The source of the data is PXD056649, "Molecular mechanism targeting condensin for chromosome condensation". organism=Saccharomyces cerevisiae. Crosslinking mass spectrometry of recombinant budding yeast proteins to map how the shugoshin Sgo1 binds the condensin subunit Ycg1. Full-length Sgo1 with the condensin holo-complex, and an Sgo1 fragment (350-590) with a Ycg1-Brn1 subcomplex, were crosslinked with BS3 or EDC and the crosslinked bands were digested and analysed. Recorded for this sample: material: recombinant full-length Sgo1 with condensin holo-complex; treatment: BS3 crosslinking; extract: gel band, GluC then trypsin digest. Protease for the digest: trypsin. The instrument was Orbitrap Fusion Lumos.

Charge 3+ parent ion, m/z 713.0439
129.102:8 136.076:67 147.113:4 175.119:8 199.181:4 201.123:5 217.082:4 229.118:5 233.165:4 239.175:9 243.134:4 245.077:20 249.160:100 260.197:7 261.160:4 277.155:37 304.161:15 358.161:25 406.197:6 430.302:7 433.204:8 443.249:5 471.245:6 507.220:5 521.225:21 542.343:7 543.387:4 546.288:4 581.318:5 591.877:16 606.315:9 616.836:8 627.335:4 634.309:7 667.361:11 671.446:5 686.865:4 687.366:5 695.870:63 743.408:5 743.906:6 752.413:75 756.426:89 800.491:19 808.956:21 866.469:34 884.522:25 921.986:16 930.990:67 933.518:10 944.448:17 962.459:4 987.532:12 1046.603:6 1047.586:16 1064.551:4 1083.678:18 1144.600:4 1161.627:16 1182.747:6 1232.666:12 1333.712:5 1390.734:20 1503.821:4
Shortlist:
* YLEDIIGTANYKPLIEER	0.99
Modifications: none; Calculated monoisotopic mass: 2136.1103 Da; Intensity explained: 83%; Backbone bonds with an ion: 16 of 17; Organism: Saccharomyces cerevisiae; Neutral mass: 2136.110 Da; Specificity: one end was not made by the enzyme
Fragment assignments: [(175.119, "y1"), (304.161, "y2"), (433.204, "y3"), (546.288, "y4"), (756.426, "y6"), (884.522, "y7"), (1047.586, "y8"), (1161.627, "y9"), (581.318, "y9++"), (1232.666, "y10"), (616.836, "y10++"), (1333.712, "y11"), (667.361, "y11++"), (1390.734, "y12"), (695.870, "y12++"), (1503.821, "y13"), (752.413, "y13++"), (808.956, "y14++"), (866.469, "y15++"), (930.990, "y16++"), (987.532, "y17++"), (277.155, "b2"), (406.197, "b3"), (521.225, "b4"), (634.309, "b5"), (1144.600, "y9-NH3"), (686.865, "y12-H2O++"), (743.408, "y13-H2O++"), (743.906, "y13-NH3++"), (921.986, "y16-H2O++"), (249.160, "a2"), (606.315, "a5"), (201.123, "internal DI-CO"), (217.082, "internal ED-CO"), (229.118, "internal DI"), (243.134, "internal LE"), (245.077, "internal ED"), (358.161, "internal LED"), (471.245, "internal LEDI"), (136.076, "immonium Y"), (687.366, "y12-H2O++ iso1")]